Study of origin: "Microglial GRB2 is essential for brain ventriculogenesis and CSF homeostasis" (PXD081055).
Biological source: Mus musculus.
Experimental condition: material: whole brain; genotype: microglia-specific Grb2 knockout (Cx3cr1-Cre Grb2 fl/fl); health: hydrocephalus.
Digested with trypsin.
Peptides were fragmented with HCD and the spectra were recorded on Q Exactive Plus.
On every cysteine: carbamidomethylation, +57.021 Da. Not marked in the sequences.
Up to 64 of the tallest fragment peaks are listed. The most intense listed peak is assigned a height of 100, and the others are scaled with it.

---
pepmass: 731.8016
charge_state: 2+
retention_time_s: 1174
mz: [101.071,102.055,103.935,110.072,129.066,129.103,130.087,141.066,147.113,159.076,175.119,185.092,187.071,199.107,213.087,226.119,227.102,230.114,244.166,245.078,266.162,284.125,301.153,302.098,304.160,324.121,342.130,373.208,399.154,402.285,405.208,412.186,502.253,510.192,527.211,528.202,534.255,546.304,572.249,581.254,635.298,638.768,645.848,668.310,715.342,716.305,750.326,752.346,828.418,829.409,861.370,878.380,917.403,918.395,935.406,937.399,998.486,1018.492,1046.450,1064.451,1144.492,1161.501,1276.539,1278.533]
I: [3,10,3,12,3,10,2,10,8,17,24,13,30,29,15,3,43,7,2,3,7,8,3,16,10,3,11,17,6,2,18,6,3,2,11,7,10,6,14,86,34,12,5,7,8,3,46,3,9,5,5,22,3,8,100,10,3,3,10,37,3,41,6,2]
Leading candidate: GEDPEGQDTETER (confidence 99%)
Elemental formula: C56H87N17O29
Calculated mass: 1461.5856 Da
Intensity explained: 79%
Bonds covered: 11 of 12
From protein: Voltage-dependent calcium channel beta subunit-associated regulatory protein (Cbarp, Q66L44)
Organism: Mus musculus
Interpreted peaks: 101.071: immonium Q, 102.055: immonium E, 159.076: a2+, 175.119: y1+, 185.092: internal DP-CO, 187.071: b2+, 199.107: internal PE-CO, 213.087: internal DP, 227.102: internal PE, 245.078: internal ED, 284.125: internal PEG, 302.098: b3+, 304.160: y2+, 324.121: internal EDP-H2O, 342.130: internal EDP, 399.154: b4+, 405.208: y3+, 412.186: internal PEGQ, 527.211: internal PEGQD, 534.255: y4+, 572.249: y10-H2O++, 581.254: y10++, 635.298: y5+, 638.768: y11++, 750.326: y6+, 878.380: y7+, 917.403: y8-H2O+, 935.406: y8+, 1046.450: y9-H2O+, 1064.451: y9+, 1161.501: y10+, 1276.539: y11+